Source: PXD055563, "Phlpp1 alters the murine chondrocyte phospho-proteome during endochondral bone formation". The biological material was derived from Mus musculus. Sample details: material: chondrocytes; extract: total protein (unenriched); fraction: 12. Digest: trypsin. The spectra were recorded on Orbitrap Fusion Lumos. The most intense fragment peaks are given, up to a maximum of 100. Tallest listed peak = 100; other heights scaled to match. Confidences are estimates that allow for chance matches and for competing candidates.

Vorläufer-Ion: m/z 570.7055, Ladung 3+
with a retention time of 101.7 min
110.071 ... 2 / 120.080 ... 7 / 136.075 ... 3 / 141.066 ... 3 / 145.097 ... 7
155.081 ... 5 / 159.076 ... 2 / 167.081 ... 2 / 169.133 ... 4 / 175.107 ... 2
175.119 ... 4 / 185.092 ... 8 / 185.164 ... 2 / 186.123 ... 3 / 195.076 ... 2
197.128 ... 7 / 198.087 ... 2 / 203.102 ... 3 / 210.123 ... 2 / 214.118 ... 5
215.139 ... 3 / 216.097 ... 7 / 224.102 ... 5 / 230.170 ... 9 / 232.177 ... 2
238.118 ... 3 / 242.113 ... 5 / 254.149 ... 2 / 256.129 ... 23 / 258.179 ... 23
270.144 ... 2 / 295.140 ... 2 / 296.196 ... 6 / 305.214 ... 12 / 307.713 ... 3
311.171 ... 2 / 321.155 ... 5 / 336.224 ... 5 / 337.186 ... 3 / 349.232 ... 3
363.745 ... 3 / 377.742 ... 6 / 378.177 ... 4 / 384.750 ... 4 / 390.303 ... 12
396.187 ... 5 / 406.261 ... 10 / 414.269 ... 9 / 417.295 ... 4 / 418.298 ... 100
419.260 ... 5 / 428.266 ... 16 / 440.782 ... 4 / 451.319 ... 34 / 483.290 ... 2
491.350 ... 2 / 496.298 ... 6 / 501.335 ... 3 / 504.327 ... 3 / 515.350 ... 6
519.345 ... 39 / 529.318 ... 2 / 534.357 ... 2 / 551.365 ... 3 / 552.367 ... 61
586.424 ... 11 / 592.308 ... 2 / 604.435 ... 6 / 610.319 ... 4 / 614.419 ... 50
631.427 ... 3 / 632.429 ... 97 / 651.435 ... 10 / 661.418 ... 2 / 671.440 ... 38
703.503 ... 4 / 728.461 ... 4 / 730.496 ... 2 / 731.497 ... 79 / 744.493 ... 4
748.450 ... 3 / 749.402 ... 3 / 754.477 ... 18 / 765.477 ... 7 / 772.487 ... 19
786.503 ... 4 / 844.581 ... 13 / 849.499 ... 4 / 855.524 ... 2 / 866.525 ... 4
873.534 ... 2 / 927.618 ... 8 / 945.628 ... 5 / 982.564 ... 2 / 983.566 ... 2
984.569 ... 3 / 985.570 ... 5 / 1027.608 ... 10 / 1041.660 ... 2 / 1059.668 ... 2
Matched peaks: 632.43 (b3); 731.50 (b4); 552.37 (y2); 614.42 (b3-H2O); 519.35 (b2); 451.32 (y1); 844.58 (b5); 305.21 (whole tag); 651.44 (y3); 406.26 (b1); 927.62 (b6-H2O); 765.48 (y4); 216.10 (int. TN); 197.13 (int. LT-H2O); 604.44 (a3); 945.63 (b6); 214.12 (int. NV); 866.53 (y5); 849.50 (y5-NH3); 703.50 (a4); 186.12 (int. NV-CO); 215.14 (int. LT); 748.45 (y4-NH3); 501.34 (b2-H2O); 198.09 (int. TN-H2O); 1059.67 (b7); 491.35 (a2); 1041.66 (b7-H2O); 534.36 (y2-H2O)
Proposed peptide: [+304.2071]-TLIVLTNVTK[+304.2071]
Est. probability: 99%
Modifications: a TMTpro tag on the N-terminus and a TMTpro tag on K10; Precursor mass error: -0.1 ppm; Matched intensity: 50%; Backbone bonds with an ion: 9 of 9; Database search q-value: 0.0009; Protein: Motile sperm domain-containing protein 2 (Mospd2, Q9CWP6); Taxon: Mus musculus; Stretches of unproven order: none